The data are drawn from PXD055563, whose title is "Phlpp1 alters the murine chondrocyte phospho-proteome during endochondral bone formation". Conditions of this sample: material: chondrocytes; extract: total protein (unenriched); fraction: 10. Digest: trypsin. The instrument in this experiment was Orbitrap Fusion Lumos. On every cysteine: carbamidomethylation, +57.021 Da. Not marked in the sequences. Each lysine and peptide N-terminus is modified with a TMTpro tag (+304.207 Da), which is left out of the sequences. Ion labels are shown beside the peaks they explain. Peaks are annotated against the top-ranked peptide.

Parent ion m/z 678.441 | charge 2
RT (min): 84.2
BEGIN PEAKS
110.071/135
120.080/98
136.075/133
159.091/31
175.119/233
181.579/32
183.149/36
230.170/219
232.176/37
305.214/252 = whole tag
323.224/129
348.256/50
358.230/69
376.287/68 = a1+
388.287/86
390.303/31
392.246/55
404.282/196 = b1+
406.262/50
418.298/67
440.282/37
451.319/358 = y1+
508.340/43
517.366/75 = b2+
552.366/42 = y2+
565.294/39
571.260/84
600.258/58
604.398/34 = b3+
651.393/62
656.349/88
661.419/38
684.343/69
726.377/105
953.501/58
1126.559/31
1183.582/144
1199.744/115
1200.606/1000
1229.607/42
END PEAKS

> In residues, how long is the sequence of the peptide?
Its length is 7 residues.

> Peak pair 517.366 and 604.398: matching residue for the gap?
The gap amounts to 87.032; the matching residue is serine (S) at residue mass 87.032.

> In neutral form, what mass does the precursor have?
By the relation M = (m/z − 1.00728) × 2, M is 1354.867 Da.

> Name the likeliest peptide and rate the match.
VLSSLTK
Est. probability: 98%

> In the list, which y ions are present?
y1 and y2.

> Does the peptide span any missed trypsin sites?
No site was missed.

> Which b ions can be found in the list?
b1, b2 and b3.

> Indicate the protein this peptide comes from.
Transcription initiation factor TFIID subunit 5 (Taf5, Q8C092), residues 282 to 288.